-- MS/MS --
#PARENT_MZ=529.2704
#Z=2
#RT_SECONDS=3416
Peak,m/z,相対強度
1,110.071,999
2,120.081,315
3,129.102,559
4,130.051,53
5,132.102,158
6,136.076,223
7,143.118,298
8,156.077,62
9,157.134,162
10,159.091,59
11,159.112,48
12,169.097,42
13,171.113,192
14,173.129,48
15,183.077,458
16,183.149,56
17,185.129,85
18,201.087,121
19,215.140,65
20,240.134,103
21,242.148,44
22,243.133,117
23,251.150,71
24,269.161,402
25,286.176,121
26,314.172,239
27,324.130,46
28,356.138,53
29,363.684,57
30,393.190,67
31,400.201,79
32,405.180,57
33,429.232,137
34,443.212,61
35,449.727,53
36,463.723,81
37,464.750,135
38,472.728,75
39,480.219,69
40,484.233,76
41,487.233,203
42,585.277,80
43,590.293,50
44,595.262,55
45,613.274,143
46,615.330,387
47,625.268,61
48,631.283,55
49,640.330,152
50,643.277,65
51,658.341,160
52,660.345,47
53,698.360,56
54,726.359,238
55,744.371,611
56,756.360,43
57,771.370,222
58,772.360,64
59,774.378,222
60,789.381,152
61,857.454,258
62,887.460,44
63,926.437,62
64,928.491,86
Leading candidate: [Acetyl]-SALEKSMHL
Assignment confidence: very strong, 99%
Modifications: acetylation on the N-terminus | Formula: C45H76N12O15S | Calculated monoisotopic mass: 1056.5274 Da | Precursor mass error: -1.1 ppm | Bonds covered: 8 of 8 | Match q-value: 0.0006 | Protein match: Protein phosphatase methylesterase 1 (PPME1, Q9Y570) | Taxon: Homo sapiens | Residues whose order the peaks leave open: none
Peak labels:
H immonium	110.071
b1	130.051
y1	132.102
int(AL-CO)	157.134
b2-H2O	183.077
int(AL)	185.129
b2	201.087
int(LE-CO)	215.140
int(LE)	243.133
y2-H2O	251.150
y2	269.161
a3	286.176
b3	314.172
int(SMH)	356.138
y6-H2O^2	363.684
y3	400.201
y7^2	429.232
b4	443.212
b8^2	463.723
y8^2	464.750
int(KSMH)	484.233
y4	487.233
y5	615.330
b6-H2O	640.330
b6	658.341
y6-H2O	726.359
y6	744.371
b7-H2O	771.370
b7-NH3	772.360
b7	789.381
y7	857.454
b8	926.437
y8	928.491

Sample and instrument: Species in the dataset: Escherichia coli and Homo sapiens. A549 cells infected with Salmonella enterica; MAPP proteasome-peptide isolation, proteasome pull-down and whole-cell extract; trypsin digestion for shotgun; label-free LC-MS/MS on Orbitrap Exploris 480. Conditions of this sample: strain: A549; material: cells. Digestion: none; peptides measured without protease treatment. MS2 spectra: HCD, acquired on Orbitrap Exploris 480.